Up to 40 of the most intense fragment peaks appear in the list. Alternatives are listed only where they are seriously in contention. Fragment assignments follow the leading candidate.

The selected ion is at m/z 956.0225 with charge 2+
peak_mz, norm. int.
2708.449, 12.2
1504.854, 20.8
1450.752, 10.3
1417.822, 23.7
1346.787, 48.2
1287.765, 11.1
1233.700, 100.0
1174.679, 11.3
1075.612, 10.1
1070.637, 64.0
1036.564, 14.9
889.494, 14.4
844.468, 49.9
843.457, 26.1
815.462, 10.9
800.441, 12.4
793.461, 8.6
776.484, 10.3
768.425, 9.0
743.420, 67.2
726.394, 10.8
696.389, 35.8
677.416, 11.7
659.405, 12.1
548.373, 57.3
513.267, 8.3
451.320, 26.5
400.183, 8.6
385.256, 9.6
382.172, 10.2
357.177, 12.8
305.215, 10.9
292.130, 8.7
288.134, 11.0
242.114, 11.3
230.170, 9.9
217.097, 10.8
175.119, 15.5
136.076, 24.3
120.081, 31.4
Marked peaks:
mz,ion
120.081,F immonium
136.076,Y immonium
175.119,y1
217.097,b2-H2O
288.134,b3-H2O
385.256,y3
726.394,y6-NH3
743.420,y6
844.468,y7
1070.637,y9
1233.700,y10
1346.787,y11
1417.822,y12
1504.854,y13
Ranked matches:
1. FSATSALYILTPFNPIR: medium, 80%
2. FSATSALYILTPFNPLR: very low, 20%
Measured neutral mass: 1910.030 Da

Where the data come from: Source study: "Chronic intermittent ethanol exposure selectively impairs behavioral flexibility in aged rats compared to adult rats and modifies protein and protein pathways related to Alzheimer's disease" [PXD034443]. The origin of the sample is Rattus norvegicus. Experimental condition: material: hippocampus; time: young adult (8 weeks old at start); tmt mix: ethanol gavage and water gavage rats; fraction: 22. The protease used was trypsin. Acquired on Q Exactive HF.